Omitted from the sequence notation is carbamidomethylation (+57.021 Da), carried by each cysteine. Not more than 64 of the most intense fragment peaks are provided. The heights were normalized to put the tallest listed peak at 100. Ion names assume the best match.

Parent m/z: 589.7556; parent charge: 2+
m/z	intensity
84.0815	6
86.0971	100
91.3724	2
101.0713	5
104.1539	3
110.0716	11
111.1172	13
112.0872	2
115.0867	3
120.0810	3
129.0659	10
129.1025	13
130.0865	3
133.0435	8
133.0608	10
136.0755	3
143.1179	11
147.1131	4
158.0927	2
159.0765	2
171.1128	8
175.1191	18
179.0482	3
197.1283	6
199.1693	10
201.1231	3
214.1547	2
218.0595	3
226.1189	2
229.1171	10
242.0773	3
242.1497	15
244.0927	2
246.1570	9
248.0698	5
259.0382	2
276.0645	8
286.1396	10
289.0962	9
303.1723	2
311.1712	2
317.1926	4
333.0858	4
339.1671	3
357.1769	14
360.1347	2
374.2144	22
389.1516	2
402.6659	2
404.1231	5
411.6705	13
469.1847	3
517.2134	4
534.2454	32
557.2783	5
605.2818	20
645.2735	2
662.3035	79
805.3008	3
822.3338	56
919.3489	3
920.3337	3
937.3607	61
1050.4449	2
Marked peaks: 175.1191 y1 | 246.1570 y2 | 317.1926 y3 | 374.2144 y4 | 534.2454 y5 | 605.2818 y6 | 662.3035 y7 | 822.3338 y8 | 411.6705 y8²⁺ | 937.3607 y9 | 469.1847 y9²⁺ | 1050.4449 y10 | 129.0659 b2 | 242.1497 b3 | 357.1769 b4 | 805.3008 b8 | 158.0927 y1-NH3 | 919.3489 y9-H2O | 920.3337 y9-NH3 | 339.1671 b4-H2O | 101.0713 a2 | 214.1547 a3 | 143.1179 int(GL-CO) | 171.1128 int(GL) | 201.1231 int(LD-CO) | 218.0595 int(CG) | 229.1171 int(LD) | 248.0698 int(DC-CO) | 276.0645 int(DC) | 286.1396 int(GLD) | 289.0962 int(CGA) | 333.0858 int(DCG) | 360.1347 int(ACGA) | 389.1516 int(LDC) | 404.1231 int(DCGA) | 86.0971 immonium L/I | 112.0872 immonium R-NH3 | 133.0435 immonium C(cam)
Top hit: AGLDCGACGAAR (99%)
PTMs: only the fixed ones
Formula: C44H75N17O17S2
Matched intensity: 83%
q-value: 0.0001
Source protein: DUF2148 domain-containing protein (Moth_1023, Q2RJQ2)
Species: Moorella thermoacetica

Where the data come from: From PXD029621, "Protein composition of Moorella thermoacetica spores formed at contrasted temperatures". The sample was prepared from Moorella thermoacetica ATCC 39073. The sample: strain: ATCC 39073; material: spores; treatment: sporulation at 55 °C; medium: meat liver agar; extract: total spore protein extract. Enzyme: trypsin. Mass spectrometer Exactive Plus, fragmentation HCD.